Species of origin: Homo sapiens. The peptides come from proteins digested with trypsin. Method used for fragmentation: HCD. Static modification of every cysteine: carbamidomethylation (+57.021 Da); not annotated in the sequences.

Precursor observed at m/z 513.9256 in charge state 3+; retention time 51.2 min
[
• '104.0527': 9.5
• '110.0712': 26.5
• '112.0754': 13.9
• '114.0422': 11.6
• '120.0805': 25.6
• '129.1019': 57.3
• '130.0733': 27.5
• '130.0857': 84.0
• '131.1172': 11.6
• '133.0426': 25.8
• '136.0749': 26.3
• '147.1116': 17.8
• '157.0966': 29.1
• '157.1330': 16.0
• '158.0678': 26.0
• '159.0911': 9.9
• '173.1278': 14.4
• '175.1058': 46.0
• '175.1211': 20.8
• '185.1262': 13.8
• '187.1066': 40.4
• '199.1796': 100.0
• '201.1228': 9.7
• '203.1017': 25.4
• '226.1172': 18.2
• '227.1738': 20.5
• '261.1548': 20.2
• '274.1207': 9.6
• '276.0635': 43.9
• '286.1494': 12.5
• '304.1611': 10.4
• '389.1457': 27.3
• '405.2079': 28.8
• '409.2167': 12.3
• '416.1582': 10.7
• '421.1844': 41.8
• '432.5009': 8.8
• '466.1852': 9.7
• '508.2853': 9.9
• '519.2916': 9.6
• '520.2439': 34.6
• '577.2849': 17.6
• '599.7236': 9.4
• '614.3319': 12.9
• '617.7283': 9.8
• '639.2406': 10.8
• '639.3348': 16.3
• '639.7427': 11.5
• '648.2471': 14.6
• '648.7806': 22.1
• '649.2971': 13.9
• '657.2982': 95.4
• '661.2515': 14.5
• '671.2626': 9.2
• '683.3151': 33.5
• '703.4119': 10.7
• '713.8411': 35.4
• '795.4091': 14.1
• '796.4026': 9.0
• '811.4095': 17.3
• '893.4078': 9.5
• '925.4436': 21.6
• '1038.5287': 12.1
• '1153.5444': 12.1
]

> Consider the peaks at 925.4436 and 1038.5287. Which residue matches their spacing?
They sit 113.0851 apart, and that matches leucine or isoleucine (L/I) (residue mass 113.0841).

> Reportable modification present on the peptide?
No, none.

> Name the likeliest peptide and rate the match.
LLCDINKYVCNK (0.99)

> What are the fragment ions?
129.1019 -> y1-18 | 130.0857 -> y1-17 | 133.0426 -> immonium C(cam) | 136.0749 -> immonium Y | 147.1116 -> y1 | 199.1796 -> a2 | 227.1738 -> b2 | 261.1548 -> y2 | 389.1457 -> internal LCD | 421.1844 -> y3 | 519.2916 -> internal INKY | 577.2849 -> y9^2+ | 648.7806 -> y10-17^2+ | 657.2982 -> y10^2+ | 683.3151 -> y5 | 713.8411 -> y11^2+ | 811.4095 -> y6 | 925.4436 -> y7 | 1038.5287 -> y8

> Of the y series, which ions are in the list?
y1, y2, y3, y5, y6, y7, y8, y9, y10 and y11.

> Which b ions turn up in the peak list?
b2.